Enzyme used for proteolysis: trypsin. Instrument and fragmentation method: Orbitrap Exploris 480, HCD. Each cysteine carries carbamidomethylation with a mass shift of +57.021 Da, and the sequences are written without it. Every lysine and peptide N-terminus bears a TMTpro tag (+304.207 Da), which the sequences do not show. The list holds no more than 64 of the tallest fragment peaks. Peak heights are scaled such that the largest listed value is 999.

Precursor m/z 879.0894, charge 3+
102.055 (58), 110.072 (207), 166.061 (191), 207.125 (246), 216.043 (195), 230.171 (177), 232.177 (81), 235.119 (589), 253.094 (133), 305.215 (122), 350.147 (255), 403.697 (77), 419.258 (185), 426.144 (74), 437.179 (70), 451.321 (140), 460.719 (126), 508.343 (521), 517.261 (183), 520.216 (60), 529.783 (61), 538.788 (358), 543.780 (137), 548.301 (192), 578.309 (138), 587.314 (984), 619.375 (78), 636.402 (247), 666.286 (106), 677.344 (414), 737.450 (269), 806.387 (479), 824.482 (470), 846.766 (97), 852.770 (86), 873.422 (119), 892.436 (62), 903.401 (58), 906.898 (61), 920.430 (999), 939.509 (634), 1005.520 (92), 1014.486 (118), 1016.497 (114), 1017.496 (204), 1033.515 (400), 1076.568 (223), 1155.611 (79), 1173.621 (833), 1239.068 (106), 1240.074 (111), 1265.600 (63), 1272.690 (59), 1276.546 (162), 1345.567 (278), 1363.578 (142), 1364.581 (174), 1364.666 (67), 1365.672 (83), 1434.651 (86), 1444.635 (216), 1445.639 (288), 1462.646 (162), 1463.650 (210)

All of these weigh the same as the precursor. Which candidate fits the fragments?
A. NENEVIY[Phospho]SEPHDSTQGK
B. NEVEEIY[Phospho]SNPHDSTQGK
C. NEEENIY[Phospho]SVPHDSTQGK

C.

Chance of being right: 0.95
Fragment assignments: 102.055 (imm(E)), 110.072 (imm(H)), 207.125 (PH-CO internal), 216.043 (imm(Y(ph))), 235.119 (PH internal), 253.094 (HD internal), 305.215 (intact tag), 350.147 (PHD internal), 419.258 (b1), 437.179 (PHDS internal), 451.321 (y1), 508.343 (y2), 529.783 (y7-H2O++), 538.788 (y7++), 548.301 (b2), 578.309 (y8-H2O++), 587.314 (y8++), 619.375 (y3-NH3), 636.402 (y3), 666.286 (PHDSTQ internal), 677.344 (b3), 737.450 (y4), 806.387 (b4), 824.482 (y5), 873.422 (precursor-NH3+++), 892.436 (a5), 903.401 (b5-NH3), 920.430 (b5), 939.509 (y6), 1005.520 (a6), 1016.497 (b6-NH3), 1033.515 (b6), 1076.568 (y7), 1155.611 (y8-H2O), 1173.621 (y8), 1272.690 (y9), 1276.546 (b7), 1345.567 (b8-H2O), 1363.578 (b8), 1364.581 (b8 isotope), 1434.651 (a9), 1444.635 (b9-H2O), 1445.639 (b9-H2O isotope), 1462.646 (b9), 1463.650 (b9 isotope)